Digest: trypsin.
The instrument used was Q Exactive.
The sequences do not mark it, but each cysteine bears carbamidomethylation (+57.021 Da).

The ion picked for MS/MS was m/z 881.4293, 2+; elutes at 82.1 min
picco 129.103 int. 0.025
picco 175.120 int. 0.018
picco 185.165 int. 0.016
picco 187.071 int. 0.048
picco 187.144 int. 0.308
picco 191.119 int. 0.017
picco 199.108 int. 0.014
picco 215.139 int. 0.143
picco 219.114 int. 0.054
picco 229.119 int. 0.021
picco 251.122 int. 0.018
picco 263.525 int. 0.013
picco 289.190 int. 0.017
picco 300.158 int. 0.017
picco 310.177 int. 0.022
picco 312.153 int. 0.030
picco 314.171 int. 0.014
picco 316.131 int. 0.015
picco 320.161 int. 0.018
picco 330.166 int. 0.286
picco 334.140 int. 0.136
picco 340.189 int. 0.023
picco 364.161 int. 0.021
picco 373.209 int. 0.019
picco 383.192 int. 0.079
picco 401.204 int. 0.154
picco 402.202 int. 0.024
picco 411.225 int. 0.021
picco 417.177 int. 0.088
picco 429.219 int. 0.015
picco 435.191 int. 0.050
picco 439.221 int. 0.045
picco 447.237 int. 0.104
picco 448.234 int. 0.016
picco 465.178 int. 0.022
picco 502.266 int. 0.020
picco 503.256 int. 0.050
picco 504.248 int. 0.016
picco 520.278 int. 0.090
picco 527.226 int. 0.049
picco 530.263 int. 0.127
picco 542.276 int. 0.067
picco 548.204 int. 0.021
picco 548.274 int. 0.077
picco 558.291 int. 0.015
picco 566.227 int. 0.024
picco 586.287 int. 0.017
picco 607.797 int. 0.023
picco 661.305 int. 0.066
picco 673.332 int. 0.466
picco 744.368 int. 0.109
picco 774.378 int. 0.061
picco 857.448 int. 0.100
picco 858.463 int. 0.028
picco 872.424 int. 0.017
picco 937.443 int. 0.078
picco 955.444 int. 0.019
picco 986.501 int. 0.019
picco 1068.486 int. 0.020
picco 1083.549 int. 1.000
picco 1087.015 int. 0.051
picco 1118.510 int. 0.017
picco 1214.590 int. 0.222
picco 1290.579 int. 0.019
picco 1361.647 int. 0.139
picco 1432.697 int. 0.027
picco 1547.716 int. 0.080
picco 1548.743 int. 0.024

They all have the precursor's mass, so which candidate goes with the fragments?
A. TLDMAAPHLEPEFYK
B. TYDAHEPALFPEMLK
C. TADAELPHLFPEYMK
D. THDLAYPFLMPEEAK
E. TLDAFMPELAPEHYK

E - TLDAFMPELAPEHYK.

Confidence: 99%
Fragment ions: 310.18 y2+ | 447.24 y3+ | 673.33 y5+ | 744.37 y6+ | 857.45 y7+ | 986.50 y8+ | 1083.55 y9+ | 542.28 y9++ | 1214.59 y10+ | 607.80 y10++ | 1361.65 y11+ | 1432.70 y12+ | 1547.72 y13+ | 215.14 b2+ | 330.17 b3+ | 401.20 b4+ | 548.27 b5+ | 129.10 y1-H2O+ | 312.15 b3-H2O+ | 383.19 b4-H2O+ | 530.26 b5-H2O+ | 661.31 b6-H2O+ | 187.14 a2+ | 373.21 a4+ | 520.28 a5+ | 872.42 precursor-H2O++ | 187.07 int(DA) | 191.12 int(AF-CO) | 219.11 int(AF) | 229.12 int(LD) | 300.16 int(LDA) | 314.17 int(ELA) | 334.14 int(DAF) | 340.19 int(PEL) | 364.16 int(PEH) | 411.23 int(PELA) | 465.18 int(DAFM) | 527.23 int(PEHY)